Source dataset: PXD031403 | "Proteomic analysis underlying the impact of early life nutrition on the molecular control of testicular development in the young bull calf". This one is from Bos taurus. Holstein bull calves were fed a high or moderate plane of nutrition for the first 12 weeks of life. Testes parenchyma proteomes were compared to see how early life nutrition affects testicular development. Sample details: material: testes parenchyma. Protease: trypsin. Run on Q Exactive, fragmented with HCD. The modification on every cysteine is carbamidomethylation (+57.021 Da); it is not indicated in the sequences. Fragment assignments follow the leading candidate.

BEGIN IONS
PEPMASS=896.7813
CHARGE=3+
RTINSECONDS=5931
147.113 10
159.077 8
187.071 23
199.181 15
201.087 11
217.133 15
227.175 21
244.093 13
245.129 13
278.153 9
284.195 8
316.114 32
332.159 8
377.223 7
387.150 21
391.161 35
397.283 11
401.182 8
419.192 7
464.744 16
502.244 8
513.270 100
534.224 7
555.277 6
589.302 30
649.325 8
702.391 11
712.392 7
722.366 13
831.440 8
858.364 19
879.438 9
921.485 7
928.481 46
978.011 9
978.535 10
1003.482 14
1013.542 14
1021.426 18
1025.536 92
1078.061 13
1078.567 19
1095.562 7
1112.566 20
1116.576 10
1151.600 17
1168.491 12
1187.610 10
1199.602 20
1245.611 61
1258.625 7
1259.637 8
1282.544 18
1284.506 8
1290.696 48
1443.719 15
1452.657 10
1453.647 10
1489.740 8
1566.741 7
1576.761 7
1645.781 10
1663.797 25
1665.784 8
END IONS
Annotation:
y(1) 147.113
a(2) 159.077
b(2) 187.071
int. EA 201.087
int. PF-28 217.133
int. PF 245.129
y(2) 278.153
b(3) 316.114
int. PFS 332.159
y(3) 377.223
b(4) 387.150
int. AFEA 419.192
y(8)^2 464.744
b(9)^2 502.244
y(9)^2 513.270
b(5) 534.224
y(5) 589.302
y(6) 702.391
y(13)^2 722.366
y(7) 831.440
y(16)^2 921.485
y(8) 928.481
y(17)^2 978.011
b(9) 1003.482
y(18)^2 1013.542
y(9) 1025.536
y(19)^2 1078.061
y(19)^2 isotope 1078.567
y(10) 1112.566
b(10) 1116.576
y(20)^2 1151.600
y(11) 1199.602
b(11) 1245.611
y(13) 1443.719
b(13) 1489.740
b(14) 1576.761
b(15)-18 1645.781
b(15) 1663.797
Likeliest peptide: ADEAFEALRIEPFSSPPELPDVMK [99%]
PTMs: none
Formula: C121H186N28O39S
Calculated monoisotopic mass: 2687.3153 Da
Bonds covered: 20 of 23
Precursor neutral mass: 2687.322 Da
Order taken from the database: A1-D2, P12-F13, P20-D21